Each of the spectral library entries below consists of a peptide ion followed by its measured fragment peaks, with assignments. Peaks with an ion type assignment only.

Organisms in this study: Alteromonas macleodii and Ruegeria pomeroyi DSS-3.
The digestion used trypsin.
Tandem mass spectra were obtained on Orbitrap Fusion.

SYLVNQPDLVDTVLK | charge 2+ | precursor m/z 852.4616
- 1241.673;37 [y(11)]
- 1224.636;6 [y(11)-17]
- 1110.606;10 [y(10)-17]
- 999.572;86 [y(9)]
- 787.492;7 [y(7)]
- 705.354;7 [b(6)]
- 674.407;9 [y(6)]
- 641.312;8 [int(PDLVDT)]
- 575.341;15 [y(5)]
- 540.268;13 [int(PDLVD)]
- 463.252;8 [b(4)]
- 460.313;15 [y(4)]
- 425.238;8 [int(PDLV)]
- 364.186;68 [b(3)]
- 342.177;6 [int(VNQ)]
- 326.172;16 [int(PDL)]
- 260.196;11 [y(2)]
- 251.102;100 [b(2)]
- 243.108;15 [int(NQ)]
- 229.118;8 [int(DL)]
- 223.108;62 [a(2)]
- 213.159;12 [int(LV)]
- 213.087;20 [int(PD)]
- 201.123;15 [int(TV)]
- 185.165;14 [int(LV-28)]
- 185.092;6 [int(PD-28)]
- 183.113;6 [int(TV-18)]
Assignment confidence: high, 99%

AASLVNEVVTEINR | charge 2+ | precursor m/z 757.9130
- 1285.713;6 [y(11)]
- 1172.625;37 [y(10)]
- 1155.597;5 [y(10)-17]
- 1073.557;100 [y(9)]
- 1056.534;10 [y(9)-17]
- 959.516;23 [y(8)]
- 830.473;47 [y(7)]
- 731.404;47 [y(6)]
- 685.346;5 [b(7)]
- 668.331;5 [b(7)-17]
- 632.337;31 [y(5)]
- 531.289;7 [y(4)]
- 402.247;14 [y(3)]
- 371.231;8 [int(ASLV)]
- 343.197;17 [b(4)]
- 343.160;12 [int(VNE)]
- 325.187;32 [b(4)-18]
- 315.202;12 [a(4)]
- 289.162;9 [y(2)]
- 272.161;5 [int(ASL)]
- 254.150;9 [int(ASL-18)]
- 244.092;10 [int(NE)]
- 230.113;31 [b(3)]
- 213.159;6 [int(LV)]
- 212.103;34 [b(3)-18]
- 201.123;22 [int(SL)]
- 185.165;6 [int(LV-28)]
- 183.113;6 [int(SL-18)]
- 175.119;23 [y(1)]
- 173.128;15 [int(SL-28)]
Assignment confidence: high, 99%

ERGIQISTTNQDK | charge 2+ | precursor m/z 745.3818
- 1343.653;39 [b(12)]
- 1228.631;22 [b(11)]
- 1200.624;20 [a(11)]
- 1100.569;32 [b(10)]
- 986.525;24 [b(9)]
- 968.517;9 [b(9)-18]
- 906.451;11 [y(8)]
- 885.477;19 [b(8)]
- 867.467;12 [b(8)-18]
- 793.367;29 [y(7)]
- 784.429;23 [b(7)]
- 736.868;100 [precursor-17^2]
- 706.334;11 [y(6)]
- 697.399;44 [b(6)]
- 680.860;21 [y(12)^2]
- 669.403;32 [a(6)]
- 605.290;14 [y(5)]
- 584.314;34 [b(5)]
- 504.241;20 [y(4)]
- 487.215;9 [y(4)-17]
- 456.255;17 [b(4)]
- 390.197;11 [y(3)]
- 373.172;27 [y(3)-17]
- 372.188;17 [y(3)-18]
- 286.149;13 [b(2)]
- 269.124;12 [b(2)-17]
- 262.139;48 [y(2)]
- 244.093;17 [int(QD)]
Assignment confidence: high, 99%